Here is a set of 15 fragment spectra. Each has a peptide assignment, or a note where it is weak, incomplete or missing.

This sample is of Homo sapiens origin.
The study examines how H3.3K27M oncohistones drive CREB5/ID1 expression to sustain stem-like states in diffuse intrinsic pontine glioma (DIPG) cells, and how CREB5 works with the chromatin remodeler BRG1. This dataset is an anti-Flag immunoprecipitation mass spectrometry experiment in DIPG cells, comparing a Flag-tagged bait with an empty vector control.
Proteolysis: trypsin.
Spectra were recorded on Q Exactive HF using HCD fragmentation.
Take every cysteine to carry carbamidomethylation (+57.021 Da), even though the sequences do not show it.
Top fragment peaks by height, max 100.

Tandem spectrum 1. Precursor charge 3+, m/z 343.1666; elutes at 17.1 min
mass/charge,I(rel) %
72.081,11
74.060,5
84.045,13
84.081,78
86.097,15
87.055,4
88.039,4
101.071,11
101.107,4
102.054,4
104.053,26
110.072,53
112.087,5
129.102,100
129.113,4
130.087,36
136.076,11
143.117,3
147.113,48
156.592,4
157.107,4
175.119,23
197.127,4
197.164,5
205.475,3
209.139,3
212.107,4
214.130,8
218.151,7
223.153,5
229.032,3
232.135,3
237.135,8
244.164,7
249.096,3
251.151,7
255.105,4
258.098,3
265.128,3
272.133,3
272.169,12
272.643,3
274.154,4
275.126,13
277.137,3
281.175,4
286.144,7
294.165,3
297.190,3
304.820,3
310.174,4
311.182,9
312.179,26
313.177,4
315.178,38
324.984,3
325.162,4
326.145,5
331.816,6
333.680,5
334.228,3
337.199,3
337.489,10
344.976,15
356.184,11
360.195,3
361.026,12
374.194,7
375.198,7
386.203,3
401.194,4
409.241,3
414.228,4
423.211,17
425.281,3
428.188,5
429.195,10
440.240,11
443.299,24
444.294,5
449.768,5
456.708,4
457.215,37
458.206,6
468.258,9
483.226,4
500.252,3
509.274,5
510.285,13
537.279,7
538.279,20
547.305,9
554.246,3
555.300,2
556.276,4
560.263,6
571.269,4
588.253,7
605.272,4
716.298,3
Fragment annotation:
ion	m/z
H immonium	110.072
a3	315.178
b4	457.215
y2	312.179
M immonium	104.053
y1	175.119
y3-NH3	423.211
Q-NH3 immonium	84.045
y3	440.240
Q immonium	101.071
parent-NH3(3+)	337.489
y4(2+)	286.144
b5	588.253
a5	560.263
R-NH3 immonium	112.087
b3-NH3	326.145
y2(2+)	156.592
y3-NH3(2+)	212.107
N immonium	87.055
y1-H2O	157.107
b3-H2O	325.162
R immonium	129.113
a1	88.039
y4	571.269
b2-NH3	255.105
b2	272.133
y2-H2O	294.165
y4-NH3	554.246
Candidate sequences: {"DRANMQHR": "firm, 98%"}
Elemental formula: C39H66N18O13S; Bond coverage: 5 of 7; Precursor neutral mass: 1026.478 Da

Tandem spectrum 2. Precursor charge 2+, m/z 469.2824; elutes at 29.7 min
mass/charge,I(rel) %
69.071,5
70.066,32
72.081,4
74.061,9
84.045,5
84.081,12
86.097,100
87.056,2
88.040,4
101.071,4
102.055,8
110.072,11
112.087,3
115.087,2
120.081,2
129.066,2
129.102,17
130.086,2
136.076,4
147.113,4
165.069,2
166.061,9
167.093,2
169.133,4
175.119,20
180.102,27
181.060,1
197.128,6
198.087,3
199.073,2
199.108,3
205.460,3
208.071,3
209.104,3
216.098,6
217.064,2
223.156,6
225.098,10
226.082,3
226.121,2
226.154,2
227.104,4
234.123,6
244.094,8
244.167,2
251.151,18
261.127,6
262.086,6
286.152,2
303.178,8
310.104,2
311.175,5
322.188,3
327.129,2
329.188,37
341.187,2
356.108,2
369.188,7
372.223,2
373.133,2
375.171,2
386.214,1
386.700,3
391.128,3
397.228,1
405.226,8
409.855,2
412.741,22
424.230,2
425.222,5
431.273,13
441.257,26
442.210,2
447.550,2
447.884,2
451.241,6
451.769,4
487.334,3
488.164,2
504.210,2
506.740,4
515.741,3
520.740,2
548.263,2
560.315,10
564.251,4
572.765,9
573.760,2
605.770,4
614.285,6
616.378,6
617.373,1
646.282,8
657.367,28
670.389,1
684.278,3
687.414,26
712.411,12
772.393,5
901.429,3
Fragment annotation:
ion	m/z
L/I immonium	86.097
y6	687.414
y7(2+)	412.741
y1	175.119
b2	251.151
K-NH3 immonium	84.081
H immonium	110.072
E immonium	102.055
a2	223.156
y5	616.378
E-H2O immonium	84.045
b3	322.188
R-NH3 immonium	112.087
y4	487.334
b4(2+)	226.121
y6-NH3	670.389
Candidate sequences: {"LHAEAIKR": "good, 95%"}
Elemental formula: C41H72N14O11; Bond coverage: 5 of 7; Precursor neutral mass: 936.550 Da

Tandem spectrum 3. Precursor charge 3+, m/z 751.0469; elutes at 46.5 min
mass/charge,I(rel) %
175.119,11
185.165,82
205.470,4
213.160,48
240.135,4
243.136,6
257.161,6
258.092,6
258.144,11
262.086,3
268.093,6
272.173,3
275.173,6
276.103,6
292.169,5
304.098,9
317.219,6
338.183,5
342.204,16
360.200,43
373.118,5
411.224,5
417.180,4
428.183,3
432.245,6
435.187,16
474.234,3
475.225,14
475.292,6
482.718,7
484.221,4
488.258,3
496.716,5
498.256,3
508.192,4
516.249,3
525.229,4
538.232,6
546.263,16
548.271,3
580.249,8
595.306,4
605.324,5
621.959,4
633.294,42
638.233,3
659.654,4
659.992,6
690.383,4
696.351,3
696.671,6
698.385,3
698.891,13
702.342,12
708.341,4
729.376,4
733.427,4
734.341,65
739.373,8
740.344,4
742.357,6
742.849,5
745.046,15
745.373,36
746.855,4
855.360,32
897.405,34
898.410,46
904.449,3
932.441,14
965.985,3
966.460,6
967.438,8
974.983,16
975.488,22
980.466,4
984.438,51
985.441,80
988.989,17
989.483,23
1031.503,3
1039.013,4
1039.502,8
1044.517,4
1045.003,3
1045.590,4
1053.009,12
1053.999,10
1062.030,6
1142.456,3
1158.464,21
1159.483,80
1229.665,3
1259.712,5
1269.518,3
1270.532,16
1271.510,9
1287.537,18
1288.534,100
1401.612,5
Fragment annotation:
ion	m/z
parent-NH3(3+)	745.373
b7	855.360
b17(2+) 13C	989.483
y17-NH3(2+) 13C	975.488
b17(2+)	988.989
y17-NH3(2+)	974.983
parent-H2O(3+)	745.046
b16(2+)	932.441
y12(2+)	698.891
b18(2+)	1053.009
y2-NH3	258.144
y18-NH3(2+)	1039.502
b9-H2O(2+)	538.232
y2	275.173
y2-H2O	257.161
b8(2+)	496.716
y11	1259.712
y9	1045.590
b18-NH3(2+)	1044.517
y18-H2O(2+)	1039.013
b17-NH3(2+)	980.466
b6	740.344
y12-NH3(2+)	690.383
b4-H2O	484.221
b7(2+)	428.183
Candidate sequences: {"REESTHDHTIERPAFGIQK": "good, 90%"}
Elemental formula: C96H151N31O32; Bond coverage: 7 of 18; Precursor neutral mass: 2250.119 Da

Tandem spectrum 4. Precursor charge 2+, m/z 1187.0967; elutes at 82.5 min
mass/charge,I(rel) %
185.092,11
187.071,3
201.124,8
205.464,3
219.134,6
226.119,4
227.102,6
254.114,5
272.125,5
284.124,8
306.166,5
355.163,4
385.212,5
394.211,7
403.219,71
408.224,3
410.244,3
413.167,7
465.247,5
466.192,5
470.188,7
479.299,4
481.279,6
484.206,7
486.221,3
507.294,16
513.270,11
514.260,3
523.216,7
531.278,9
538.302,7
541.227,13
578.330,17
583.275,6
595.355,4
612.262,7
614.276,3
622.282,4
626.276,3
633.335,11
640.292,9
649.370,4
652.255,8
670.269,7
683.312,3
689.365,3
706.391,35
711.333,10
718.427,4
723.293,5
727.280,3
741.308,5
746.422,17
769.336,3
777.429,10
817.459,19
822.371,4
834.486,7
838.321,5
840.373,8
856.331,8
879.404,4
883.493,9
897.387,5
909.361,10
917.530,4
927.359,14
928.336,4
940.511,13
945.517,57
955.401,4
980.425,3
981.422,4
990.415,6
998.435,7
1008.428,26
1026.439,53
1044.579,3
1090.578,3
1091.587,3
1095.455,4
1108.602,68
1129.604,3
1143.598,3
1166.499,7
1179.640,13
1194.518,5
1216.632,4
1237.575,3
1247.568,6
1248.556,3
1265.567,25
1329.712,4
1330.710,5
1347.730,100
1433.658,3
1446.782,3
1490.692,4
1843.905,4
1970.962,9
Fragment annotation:
ion	m/z
y15	1347.730
y4	403.219
y12	1108.602
b11	1026.439
b11-H2O	1008.428
b14	1265.567
int PALAQP	578.330
int PAGPAL	507.294
y13	1179.640
y10	940.511
b6	541.227
int PS	185.092
y5-H2O	513.270
b10-H2O	909.361
y5	531.278
b22	1970.962
y9	883.493
int GPE	284.124
b9	856.331
y2-H2O	201.124
b7-H2O	652.255
int PAGPA	394.211
b6-H2O	523.216
int PEGE	413.167
int PEGEA	484.206
b7	670.269
int PEGEAV	583.275
int PALAQ	481.279
y2	219.134
int PE	227.102
int PSS	272.125
int PSS-H2O	254.114
b9-H2O	838.321
y15-NH3	1330.710
y4-H2O	385.212
y3	306.166
int PAAPAG	465.247
b13	1194.518
int EAGP	355.163
int QP	226.119
y15-H2O	1329.712
b16	1433.658
int LAQP	410.244
b2	187.071
a14	1237.575
int PAAPA	408.224
Candidate sequences: {"GEEAGPEGEAVPAAPAGPALAQPSSL": "good, 90%"}
Elemental formula: C102H161N27O38; Bond coverage: 13 of 25; Precursor neutral mass: 2372.179 Da

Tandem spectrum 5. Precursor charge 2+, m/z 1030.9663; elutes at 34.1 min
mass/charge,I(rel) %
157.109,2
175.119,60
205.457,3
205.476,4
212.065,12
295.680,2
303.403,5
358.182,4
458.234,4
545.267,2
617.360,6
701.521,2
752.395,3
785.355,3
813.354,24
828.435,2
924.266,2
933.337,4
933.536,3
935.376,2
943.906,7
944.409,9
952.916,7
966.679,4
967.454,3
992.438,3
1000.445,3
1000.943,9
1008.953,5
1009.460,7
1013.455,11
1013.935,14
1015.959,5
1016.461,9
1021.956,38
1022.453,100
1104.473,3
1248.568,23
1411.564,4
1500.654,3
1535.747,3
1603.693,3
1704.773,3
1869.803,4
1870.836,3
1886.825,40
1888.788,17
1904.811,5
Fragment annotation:
ion	m/z
parent-NH3(2+)	1022.453
y1	175.119
b17	1886.825
parent-H2O(2+)	1021.956
b6	813.354
y12	1248.568
y17-NH3(2+)	944.409
b17(2+)	943.906
y17(2+)	952.916
y17	1904.811
b3	358.182
b17-NH3	1869.803
y4	458.234
a6	785.355
b14	1603.693
b9	1104.473
y1-H2O	157.109
y5	545.267
Candidate sequences: {"RSNYYEGPHTSHSSPADR": "good, 90%"}
Elemental formula: C86H125N29O31; Bond coverage: 7 of 17; Precursor neutral mass: 2059.918 Da

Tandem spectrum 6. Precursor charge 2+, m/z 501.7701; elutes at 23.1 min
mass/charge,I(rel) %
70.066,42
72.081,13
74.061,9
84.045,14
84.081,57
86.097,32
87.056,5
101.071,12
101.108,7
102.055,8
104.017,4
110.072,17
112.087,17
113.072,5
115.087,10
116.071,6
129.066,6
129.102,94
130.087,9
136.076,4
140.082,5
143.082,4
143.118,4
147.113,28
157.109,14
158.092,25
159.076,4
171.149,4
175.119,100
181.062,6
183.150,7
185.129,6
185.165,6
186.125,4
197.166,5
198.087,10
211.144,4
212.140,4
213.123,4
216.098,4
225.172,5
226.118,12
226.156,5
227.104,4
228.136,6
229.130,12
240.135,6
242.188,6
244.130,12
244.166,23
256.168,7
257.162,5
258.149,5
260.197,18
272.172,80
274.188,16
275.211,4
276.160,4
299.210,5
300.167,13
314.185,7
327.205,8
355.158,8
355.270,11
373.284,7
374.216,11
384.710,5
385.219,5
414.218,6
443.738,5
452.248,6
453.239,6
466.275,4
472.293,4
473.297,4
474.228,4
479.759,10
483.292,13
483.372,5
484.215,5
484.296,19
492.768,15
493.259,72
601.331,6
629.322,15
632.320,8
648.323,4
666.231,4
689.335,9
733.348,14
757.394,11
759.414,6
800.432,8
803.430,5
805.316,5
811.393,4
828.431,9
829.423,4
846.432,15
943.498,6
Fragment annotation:
ion	m/z
y1	175.119
parent-NH3(2+)	493.259
L/I immonium	86.097
y1-NH3	158.092
R-NH3 immonium	112.087
parent-H2O(2+)	492.768
y7	846.432
b5	629.322
y1-H2O	157.109
E-H2O immonium	84.045
y6	733.348
y2-NH3	229.130
Q immonium	101.071
b6	757.394
y3	374.216
b7	828.431
T immonium	74.061
E immonium	102.055
a7	800.432
a5	601.331
b7-NH3	811.393
Candidate sequences: {"RLTEEQAR": "fair, 70%", "RITEEQAR": "speculative, 25%"}
Leucine and isoleucine cannot be told apart here.
Precursor neutral mass: 1001.526 Da

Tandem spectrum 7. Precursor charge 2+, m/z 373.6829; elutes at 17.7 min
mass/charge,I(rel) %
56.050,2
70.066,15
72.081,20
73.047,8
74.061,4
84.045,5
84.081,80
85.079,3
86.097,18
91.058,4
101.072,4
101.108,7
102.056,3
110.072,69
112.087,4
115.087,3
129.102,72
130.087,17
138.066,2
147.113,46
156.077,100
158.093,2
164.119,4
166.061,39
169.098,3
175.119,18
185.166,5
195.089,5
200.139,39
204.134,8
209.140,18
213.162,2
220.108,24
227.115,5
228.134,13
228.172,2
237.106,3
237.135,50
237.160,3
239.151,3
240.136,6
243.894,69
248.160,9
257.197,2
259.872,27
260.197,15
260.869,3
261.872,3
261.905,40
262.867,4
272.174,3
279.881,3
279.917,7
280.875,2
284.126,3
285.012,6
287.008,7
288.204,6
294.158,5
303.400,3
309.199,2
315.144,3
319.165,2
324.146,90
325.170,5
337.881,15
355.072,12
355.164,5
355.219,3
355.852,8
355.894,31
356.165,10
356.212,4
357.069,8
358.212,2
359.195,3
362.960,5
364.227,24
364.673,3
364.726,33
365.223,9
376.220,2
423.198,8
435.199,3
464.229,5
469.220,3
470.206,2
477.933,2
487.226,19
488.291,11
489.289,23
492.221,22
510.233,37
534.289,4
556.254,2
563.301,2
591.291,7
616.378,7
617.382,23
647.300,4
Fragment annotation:
ion	m/z
y1	156.077
y6(2+)	324.146
H immonium	110.072
b2	237.135
y5	510.233
y5-H2O	492.221
V immonium	72.081
a2	209.140
P immonium	70.066
b4	423.198
b6	591.291
E-H2O immonium	84.045
y2	227.115
b3	294.158
int GEPA	355.164
y6	647.300
E immonium	102.056
parent-H2O(2+)	364.673
y6-H2O(2+)	315.144
y4-H2O	435.199
int GEP	284.126
y1-H2O	138.066
Candidate sequences: {"VHGEPAH": "good, 95%"}
Elemental formula: C32H47N11O10; Bond coverage: 6 of 6; Precursor neutral mass: 745.351 Da

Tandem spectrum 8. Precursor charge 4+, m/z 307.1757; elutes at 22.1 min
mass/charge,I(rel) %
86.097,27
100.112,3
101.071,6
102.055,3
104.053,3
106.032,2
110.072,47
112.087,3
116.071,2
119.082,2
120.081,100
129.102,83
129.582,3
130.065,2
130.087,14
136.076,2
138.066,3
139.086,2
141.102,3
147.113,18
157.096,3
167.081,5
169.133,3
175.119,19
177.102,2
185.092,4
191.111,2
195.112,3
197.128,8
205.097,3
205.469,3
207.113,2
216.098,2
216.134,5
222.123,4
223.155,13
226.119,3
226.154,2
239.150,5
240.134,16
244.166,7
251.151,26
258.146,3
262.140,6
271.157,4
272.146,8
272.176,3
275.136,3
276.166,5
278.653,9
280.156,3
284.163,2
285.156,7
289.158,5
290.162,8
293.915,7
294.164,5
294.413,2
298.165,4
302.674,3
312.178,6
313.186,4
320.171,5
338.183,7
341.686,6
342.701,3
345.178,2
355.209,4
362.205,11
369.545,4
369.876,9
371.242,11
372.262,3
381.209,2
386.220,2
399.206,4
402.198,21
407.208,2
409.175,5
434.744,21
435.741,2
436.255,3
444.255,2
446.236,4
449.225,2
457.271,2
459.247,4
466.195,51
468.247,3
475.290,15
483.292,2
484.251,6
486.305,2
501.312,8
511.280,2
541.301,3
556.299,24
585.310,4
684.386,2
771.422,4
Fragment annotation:
ion	m/z
F immonium	120.081
H immonium	110.072
y4	556.299
y7(2+)	434.744
y1	175.119
y4(2+)	278.653
y7(3+)	290.162
Q immonium	101.071
y2	312.178
y6	771.422
int KPS	313.186
y3	459.247
parent-H2O(4+)	302.674
y5(2+)	342.701
R-NH3 immonium	112.087
y6(2+)	386.220
Candidate sequences: {"TQKPSKPFHR": "firm, 99%"}
Elemental formula: C55H88N18O14; Bond coverage: 7 of 9; Precursor neutral mass: 1224.674 Da

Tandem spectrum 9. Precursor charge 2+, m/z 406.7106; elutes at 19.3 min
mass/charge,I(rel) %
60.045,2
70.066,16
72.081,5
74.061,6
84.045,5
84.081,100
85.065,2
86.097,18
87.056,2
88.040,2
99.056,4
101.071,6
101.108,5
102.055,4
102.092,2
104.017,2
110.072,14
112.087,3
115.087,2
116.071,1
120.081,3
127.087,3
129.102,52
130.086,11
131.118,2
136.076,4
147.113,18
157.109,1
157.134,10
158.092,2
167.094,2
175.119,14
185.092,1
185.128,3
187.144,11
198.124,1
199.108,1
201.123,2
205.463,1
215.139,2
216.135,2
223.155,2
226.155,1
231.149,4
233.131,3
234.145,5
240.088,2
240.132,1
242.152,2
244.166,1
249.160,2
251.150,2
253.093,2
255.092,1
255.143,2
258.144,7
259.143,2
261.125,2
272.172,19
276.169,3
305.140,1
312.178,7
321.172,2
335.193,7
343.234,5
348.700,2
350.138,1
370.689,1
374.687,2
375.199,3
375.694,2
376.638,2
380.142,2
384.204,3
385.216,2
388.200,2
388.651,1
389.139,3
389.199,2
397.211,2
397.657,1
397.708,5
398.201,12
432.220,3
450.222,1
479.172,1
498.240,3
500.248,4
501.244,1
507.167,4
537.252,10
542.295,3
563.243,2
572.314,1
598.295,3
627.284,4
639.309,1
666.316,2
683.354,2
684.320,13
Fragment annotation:
ion	m/z
K-NH3 immonium	84.081
y1-H2O	129.102
y1	147.113
y6	684.320
parent-NH3(2+)	398.201
y1-NH3	130.086
y5	537.252
y3	335.193
T immonium	74.061
y2	234.145
a1	101.108
parent-H2O(2+)	397.708
F immonium	120.081
b2	276.169
S immonium	60.045
D immonium	88.040
y2-H2O	216.135
b6	666.316
b2-NH3	259.143
y4	450.222
Candidate sequences: {"KFSDTSK": "firm, 99%"}
Elemental formula: C35H57N9O13; Bond coverage: 6 of 6; Precursor neutral mass: 811.407 Da

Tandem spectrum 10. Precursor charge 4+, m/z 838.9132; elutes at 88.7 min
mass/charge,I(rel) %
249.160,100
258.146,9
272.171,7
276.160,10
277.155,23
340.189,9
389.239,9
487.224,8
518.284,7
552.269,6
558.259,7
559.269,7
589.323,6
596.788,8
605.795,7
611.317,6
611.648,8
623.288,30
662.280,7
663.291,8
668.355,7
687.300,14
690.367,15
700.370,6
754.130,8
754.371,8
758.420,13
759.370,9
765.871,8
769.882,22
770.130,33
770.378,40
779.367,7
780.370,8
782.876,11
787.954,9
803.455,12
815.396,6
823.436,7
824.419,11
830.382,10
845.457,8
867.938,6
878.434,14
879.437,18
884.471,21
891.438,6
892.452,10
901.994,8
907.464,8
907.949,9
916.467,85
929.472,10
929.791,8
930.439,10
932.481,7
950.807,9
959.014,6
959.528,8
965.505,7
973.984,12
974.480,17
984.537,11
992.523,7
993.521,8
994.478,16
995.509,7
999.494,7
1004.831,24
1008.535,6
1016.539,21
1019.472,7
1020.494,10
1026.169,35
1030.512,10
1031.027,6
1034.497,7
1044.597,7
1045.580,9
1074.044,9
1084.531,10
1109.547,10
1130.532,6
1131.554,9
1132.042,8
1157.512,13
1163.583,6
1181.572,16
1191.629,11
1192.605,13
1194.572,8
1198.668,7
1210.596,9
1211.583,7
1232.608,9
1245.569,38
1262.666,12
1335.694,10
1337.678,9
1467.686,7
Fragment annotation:
ion	m/z
a2	249.160
y16(2+)	916.467
y27(4+) 13C2	770.378
y27(3+)	1026.169
y27(4+) 13C	770.130
b2	277.155
y27(4+)	769.882
y16-CH4SO(2+)	884.471
y17(2+) 13C	974.480
y6	690.367
int PELM[Oxidation]AE	687.300
y11	1262.666
y17(2+)	973.984
y7	803.455
y14(2+)	824.419
y10	1191.629
y18(2+)	1030.512
y2	276.160
int LPE	340.189
y19(2+)	1074.044
y3	389.239
y20(2+)	1131.554
y2-H2O	258.146
y25(3+)	950.807
y16-NH3(2+)	907.949
y16-H2O(2+)	907.464
y16(3+) 13C	611.648
int PELM[Oxidation]	487.224
y9	1044.597
y11-CH4SO	1198.668
y4	518.284
int PELM[Oxidation]A	558.259
y12(2+)	700.370
y15(2+)	867.938
y16(3+)	611.317
y5	589.323
Candidate sequences: {"YLPELM[Oxidation]AEKDSLDPSFTHAM[Oxidation]QLLTAEIEK": "firm, 99%"}
Elemental formula: C148H234N34O50S2; Bond coverage: 19 of 28; Precursor neutral mass: 3351.624 Da

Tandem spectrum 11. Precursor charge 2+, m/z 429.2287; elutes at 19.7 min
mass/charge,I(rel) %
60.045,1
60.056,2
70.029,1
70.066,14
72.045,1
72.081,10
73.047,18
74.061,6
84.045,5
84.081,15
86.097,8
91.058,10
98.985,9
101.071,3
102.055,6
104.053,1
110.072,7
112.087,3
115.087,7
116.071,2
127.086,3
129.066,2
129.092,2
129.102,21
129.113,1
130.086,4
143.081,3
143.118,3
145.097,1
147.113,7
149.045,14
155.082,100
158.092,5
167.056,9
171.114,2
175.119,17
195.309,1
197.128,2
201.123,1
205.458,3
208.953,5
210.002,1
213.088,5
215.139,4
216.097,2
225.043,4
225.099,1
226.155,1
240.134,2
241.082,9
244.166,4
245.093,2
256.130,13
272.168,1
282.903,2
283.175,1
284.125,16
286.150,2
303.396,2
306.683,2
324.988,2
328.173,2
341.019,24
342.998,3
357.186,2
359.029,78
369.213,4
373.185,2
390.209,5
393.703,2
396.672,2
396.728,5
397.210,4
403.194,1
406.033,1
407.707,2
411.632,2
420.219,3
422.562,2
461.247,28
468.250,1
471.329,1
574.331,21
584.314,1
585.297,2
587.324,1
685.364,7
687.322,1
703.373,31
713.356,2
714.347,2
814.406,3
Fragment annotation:
ion	m/z
y4	461.247
y5	574.331
y1	175.119
b3	284.125
P immonium	70.066
a3	256.130
L/I immonium	86.097
Q-NH3 immonium	84.045
y1-NH3	158.092
y3	390.209
b4	397.210
a4	369.213
Q immonium	101.071
R-NH3 immonium	112.087
parent-H2O(2+)	420.219
y3-NH3	373.185
y2-NH3	286.150
S immonium	60.045
b5	468.250
R immonium	129.113
Candidate sequences: {"APDLASQR": "good, 95%"}
Elemental formula: C35H60N12O13; Bond coverage: 4 of 7; Precursor neutral mass: 856.443 Da

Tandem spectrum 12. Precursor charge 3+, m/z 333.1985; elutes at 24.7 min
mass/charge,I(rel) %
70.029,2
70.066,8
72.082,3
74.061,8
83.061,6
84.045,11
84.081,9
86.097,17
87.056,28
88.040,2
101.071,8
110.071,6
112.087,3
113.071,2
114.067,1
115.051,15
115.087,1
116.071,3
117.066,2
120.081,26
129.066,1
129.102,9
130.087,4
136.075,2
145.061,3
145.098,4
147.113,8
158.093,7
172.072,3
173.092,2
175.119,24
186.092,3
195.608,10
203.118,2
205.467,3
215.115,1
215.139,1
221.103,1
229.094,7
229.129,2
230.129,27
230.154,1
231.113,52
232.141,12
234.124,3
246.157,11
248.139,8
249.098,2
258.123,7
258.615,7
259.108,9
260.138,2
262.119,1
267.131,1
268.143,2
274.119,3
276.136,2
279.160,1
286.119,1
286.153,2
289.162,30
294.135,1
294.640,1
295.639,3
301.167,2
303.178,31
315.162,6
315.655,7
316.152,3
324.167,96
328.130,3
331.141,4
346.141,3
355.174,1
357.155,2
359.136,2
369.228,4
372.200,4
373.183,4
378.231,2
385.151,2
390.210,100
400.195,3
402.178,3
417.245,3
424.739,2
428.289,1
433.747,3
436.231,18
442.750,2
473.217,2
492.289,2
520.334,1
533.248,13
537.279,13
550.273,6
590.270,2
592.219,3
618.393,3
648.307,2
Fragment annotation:
ion	m/z
L/I immonium	86.097
E-H2O immonium	84.045
y1-H2O	129.102
K-NH3 immonium	84.081
y1	147.113
y1(2+)	74.061
H immonium	110.071
y1-NH3	130.087
y6-H2O(2+)	369.228
y5	618.393
R-NH3 immonium	112.087
y7-H2O(2+)	433.747
y6(2+)	378.231
y7(2+)	442.750
a2	215.139
Candidate sequences: {"LEHTTLRK": "good, 90%"}
Elemental formula: C43H76N14O13; Bond coverage: 4 of 7; Precursor neutral mass: 996.574 Da

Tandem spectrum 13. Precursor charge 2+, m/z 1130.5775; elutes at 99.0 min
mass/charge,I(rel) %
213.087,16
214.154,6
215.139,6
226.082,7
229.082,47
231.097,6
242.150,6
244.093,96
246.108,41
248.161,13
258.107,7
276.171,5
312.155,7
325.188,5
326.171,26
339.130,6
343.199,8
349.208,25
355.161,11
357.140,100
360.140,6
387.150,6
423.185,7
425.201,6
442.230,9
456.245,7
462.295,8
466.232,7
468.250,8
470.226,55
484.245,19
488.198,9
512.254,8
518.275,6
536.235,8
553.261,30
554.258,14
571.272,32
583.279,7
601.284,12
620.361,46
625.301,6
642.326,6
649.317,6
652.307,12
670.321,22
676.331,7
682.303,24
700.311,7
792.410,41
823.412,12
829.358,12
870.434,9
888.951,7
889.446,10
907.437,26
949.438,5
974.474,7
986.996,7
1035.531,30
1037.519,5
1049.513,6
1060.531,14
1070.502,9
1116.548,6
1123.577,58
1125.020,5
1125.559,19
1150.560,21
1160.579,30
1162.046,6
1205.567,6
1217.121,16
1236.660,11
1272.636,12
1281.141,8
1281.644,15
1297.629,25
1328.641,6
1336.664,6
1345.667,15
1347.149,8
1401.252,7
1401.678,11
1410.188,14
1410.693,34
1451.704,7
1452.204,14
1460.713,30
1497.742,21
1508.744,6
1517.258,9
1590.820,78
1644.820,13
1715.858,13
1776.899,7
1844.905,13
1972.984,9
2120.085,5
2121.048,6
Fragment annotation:
ion	m/z
y15	1590.820
y11	1123.577
b6	670.321
b5	484.245
b6-H2O	652.307
y12	1236.660
y16(2+) 13C	889.446
y8	870.434
y16	1776.899
y16(2+)	888.951
b5-H2O	466.232
a5	456.245
a6	642.326
y2-H2O	276.171
Candidate sequences: {"ASPDLWPEQLPGVAEFAASFK": "good, 90%"}
Elemental formula: C106H154N24O31; Bond coverage: 5 of 20; Precursor neutral mass: 2259.140 Da

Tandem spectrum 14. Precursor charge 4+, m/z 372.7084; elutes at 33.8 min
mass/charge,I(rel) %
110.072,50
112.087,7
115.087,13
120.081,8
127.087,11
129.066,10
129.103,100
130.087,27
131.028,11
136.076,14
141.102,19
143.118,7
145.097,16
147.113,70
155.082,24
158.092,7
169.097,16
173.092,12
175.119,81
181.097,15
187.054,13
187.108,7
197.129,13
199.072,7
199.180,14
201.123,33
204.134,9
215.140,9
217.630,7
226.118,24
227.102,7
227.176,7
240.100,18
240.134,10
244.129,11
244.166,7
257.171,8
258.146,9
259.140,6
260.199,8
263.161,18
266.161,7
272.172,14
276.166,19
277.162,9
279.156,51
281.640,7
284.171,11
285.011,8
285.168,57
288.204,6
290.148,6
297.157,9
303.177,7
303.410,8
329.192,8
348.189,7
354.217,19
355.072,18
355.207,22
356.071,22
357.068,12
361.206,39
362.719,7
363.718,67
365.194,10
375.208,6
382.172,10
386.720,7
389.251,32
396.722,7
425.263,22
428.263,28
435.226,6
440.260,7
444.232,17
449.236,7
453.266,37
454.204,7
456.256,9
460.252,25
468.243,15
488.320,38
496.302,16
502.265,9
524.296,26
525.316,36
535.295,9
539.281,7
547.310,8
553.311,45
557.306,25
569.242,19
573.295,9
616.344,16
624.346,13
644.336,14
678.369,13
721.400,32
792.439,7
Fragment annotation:
ion	m/z
y1-H2O	129.103
y1	147.113
b3	285.168
H immonium	110.072
y5	553.311
y7(2+)	361.206
y7	721.400
y1-NH3	130.087
b6	524.296
int GAP	226.118
y3	355.207
a6	496.302
b8-H2O	678.369
y6	624.346
int AAT	244.129
y2	284.171
int APA	240.134
b4-NH3	365.194
y4	456.256
int GAPA	297.157
y5-H2O	535.295
y5(2+)	277.162
a3	257.171
y8(2+)	396.722
y2-H2O	266.161
y8	792.439
R-NH3 immonium	112.087
b9-H2O(2+)	375.208
Candidate sequences: {"RGAPAAATAPAPTAHK": "firm, 99%"}
Elemental formula: C64H106N22O19; Bond coverage: 10 of 15; Precursor neutral mass: 1486.804 Da

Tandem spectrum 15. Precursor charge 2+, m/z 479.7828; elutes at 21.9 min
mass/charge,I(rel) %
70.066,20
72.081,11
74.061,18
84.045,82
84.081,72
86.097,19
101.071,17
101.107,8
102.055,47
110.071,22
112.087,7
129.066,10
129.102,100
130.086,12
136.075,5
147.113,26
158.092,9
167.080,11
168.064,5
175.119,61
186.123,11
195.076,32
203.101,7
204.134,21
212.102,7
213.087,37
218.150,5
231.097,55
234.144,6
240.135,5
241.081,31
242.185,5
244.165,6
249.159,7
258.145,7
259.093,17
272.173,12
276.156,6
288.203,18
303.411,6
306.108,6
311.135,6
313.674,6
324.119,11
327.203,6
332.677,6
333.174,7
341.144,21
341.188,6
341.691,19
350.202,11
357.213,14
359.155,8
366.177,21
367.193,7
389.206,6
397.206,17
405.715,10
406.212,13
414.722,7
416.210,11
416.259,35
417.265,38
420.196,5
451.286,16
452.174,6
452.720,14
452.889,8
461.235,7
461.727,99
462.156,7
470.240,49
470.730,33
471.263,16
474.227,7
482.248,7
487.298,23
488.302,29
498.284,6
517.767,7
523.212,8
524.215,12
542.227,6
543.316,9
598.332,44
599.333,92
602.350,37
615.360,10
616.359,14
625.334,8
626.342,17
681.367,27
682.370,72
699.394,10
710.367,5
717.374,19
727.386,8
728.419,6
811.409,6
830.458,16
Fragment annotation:
ion	m/z
y1-H2O	129.102
E-H2O immonium	84.045
K-NH3 immonium	84.081
E immonium	102.055
y5	602.350
y1	147.113
P immonium	70.066
y6	717.374
L/I immonium	86.097
T immonium	74.061
y7	830.458
parent-NH3(2+)	471.263
b3	357.213
y1-NH3	130.086
a1	101.107
y2-H2O	258.145
y2	276.156
b2	242.185
Candidate sequences: {"KLDPTKEK": "good, 90%"}
Elemental formula: C42H75N11O14; Bond coverage: 5 of 7; Precursor neutral mass: 957.551 Da